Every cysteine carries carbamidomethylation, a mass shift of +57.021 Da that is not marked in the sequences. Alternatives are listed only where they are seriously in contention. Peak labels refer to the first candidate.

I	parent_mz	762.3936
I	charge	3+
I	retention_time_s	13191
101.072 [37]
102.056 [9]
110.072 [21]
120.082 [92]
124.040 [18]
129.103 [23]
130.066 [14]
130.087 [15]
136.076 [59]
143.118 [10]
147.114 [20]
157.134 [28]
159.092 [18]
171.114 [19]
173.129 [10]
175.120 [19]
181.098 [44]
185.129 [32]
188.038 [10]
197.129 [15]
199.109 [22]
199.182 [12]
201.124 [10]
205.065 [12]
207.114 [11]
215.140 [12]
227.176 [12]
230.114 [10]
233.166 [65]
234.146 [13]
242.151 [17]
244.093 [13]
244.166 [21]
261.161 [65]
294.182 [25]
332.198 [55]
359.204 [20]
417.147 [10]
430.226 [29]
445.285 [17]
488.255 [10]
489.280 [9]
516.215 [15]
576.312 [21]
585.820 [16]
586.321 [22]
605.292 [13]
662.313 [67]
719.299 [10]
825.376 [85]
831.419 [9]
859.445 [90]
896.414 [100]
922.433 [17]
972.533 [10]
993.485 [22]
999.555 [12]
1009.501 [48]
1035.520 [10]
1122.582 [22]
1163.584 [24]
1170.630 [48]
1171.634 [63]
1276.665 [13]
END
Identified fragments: 147.114 -> y(1) +K, 234.146 -> y(2) +S, 605.292 -> y(5) +NQE, 662.313 -> y(6) +G, 825.376 -> y(7) +Y, 896.414 -> y(8) +A, 1009.501 -> y(9) +L, 1122.582 -> y(10) +I, 261.161 -> b(2) +FL, 332.198 -> b(3) +A, 445.285 -> b(4) +I, 922.433 -> b(8), 1035.520 -> b(9) +L, 1163.584 -> b(10) +Q, 1276.665 -> b(11) +I, 129.103 -> y(1)-H2O, 130.087 -> y(1)-NH3, 233.166 -> a(2), 157.134 -> internal-LA-CO, 185.129 -> internal-LA, 197.129 -> internal-IT-H2O, 199.182 -> internal-IL-CO, 215.140 -> internal-IT, 227.176 -> internal-IL, 242.151 -> internal-LQ, 101.072 -> imm Q, 102.056 -> imm E, 120.082 -> imm F, 136.076 -> imm Y
Putative peptide: FLAITTDCLQILAYGNQESK, probability 50%; FLAITTDCLQLLAYGNQESK, probability 50%
Observed mass: 2284.159 Da

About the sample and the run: Sampled organism(s): Homo sapiens. The sample: material: cell line; clinical group: cervical cancer; strain: ME180. The digest was prepared with trypsin. Spectra were acquired by HCD fragmentation.